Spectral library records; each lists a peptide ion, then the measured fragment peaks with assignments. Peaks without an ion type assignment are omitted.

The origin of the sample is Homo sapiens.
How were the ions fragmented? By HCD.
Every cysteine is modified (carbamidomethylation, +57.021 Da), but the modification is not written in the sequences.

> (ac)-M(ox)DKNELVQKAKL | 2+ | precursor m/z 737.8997
705.898 ; intensité 999 <precursor-CH4SO++>
672.350 ; intensité 454 <b11++>
260.196 ; intensité 392 <y2>
1042.621 ; intensité 310 <y9>
190.053 ; intensité 273 <b1>
729.389 ; intensité 261 <precursor-NH3++>
608.302 ; intensité 239 <b10++>
331.233 ; intensité 238 <y3>
244.128 ; intensité 226 <int DK>
459.327 ; intensité 197 <y4>
643.374 ; intensité 197 <y11++>
587.387 ; intensité 194 <y5>
728.895 ; intensité 194 <precursor-H2O++>
888.409 ; intensité 173 <b7>
676.261 ; intensité 148 <b5>
585.861 ; intensité 148 <y10++>
1016.468 ; intensité 146 <b8>
686.454 ; intensité 140 <y6>
200.138 ; intensité 140 <int KA>
789.338 ; intensité 139 <b6>
1215.599 ; intensité 126 <b10>
928.581 ; intensité 122 <y8>
1151.601 ; intensité 105 <b10-CH4SO>
1144.562 ; intensité 104 <b9>
599.801 ; intensité 93 <b10-H2O++ iso1>
599.298 ; intensité 92 <b10-H2O++>
547.216 ; intensité 88 <b4>
799.537 ; intensité 87 <y7>
1285.744 ; intensité 78 <y11>
328.233 ; intensité 78 <int KAK>
257.160 ; intensité 54 <int QK>
725.348 ; intensité 53 <b6-CH4SO>
369.175 ; intensité 53 <b3-CH4SO>
456.293 ; intensité 48 <int QKAK>
357.174 ; intensité 45 <int NEL>
612.260 ; intensité 45 <b5-CH4SO>
761.349 ; intensité 43 <a6>
570.364 ; intensité 41 <y5-NH3>
860.409 ; intensité 38 <a7>
634.859 ; intensité 33 <y11-NH3++>
243.171 ; intensité 32 <y2-NH3>
1080.562 ; intensité 32 <b9-CH4SO>
519.218 ; intensité 29 <a4>
Probability correct: 99%